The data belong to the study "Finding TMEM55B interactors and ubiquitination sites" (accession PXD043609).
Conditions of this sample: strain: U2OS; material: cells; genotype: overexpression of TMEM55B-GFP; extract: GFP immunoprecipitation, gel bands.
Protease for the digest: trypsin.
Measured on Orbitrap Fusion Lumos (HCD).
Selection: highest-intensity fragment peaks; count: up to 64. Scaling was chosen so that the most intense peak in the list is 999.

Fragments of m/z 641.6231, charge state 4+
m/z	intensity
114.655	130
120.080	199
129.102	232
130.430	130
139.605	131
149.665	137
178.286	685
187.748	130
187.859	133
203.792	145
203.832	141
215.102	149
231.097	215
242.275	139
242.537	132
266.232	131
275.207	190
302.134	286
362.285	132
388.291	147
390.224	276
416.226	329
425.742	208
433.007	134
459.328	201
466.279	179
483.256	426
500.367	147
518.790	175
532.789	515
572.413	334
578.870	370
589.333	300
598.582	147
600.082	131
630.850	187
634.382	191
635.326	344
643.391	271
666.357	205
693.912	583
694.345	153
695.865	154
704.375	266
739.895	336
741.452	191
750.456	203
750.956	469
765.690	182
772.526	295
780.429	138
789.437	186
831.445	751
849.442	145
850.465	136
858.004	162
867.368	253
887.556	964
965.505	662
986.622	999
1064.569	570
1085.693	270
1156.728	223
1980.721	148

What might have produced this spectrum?
TKVHAELADVLTEAVVDSILAIKK (confidence 99%)

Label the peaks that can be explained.
129.102 is y1-H2O; 215.102 is internal DV; 231.097 is internal TE; 275.207 is y2; 302.134 is internal TEA; 388.291 is y3; 390.224 is b7++; 425.742 is b8++; 459.328 is y4; 466.279 is b4; 483.256 is b9++; 532.789 is b10++; 572.413 is y5; 578.870 is y11++; 589.333 is b11++; 630.850 is b12-H2O++; 634.382 is y12-H2O++; 643.391 is y12++; 666.357 is b6; 693.912 is y13++; 695.865 is b13-NH3++; 704.375 is b13++; 739.895 is b14++; 741.452 is y14-H2O++; 750.456 is y14++; 772.526 is y7; 780.429 is b15-H2O++; 789.437 is b15++; 887.556 is y8; 965.505 is b9; 986.622 is y9; 1064.569 is b10; 1085.693 is y10; 1156.728 is y11

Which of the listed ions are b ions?
b4, b6, b7, b8, b9, b10, b11, b13, b14 and b15.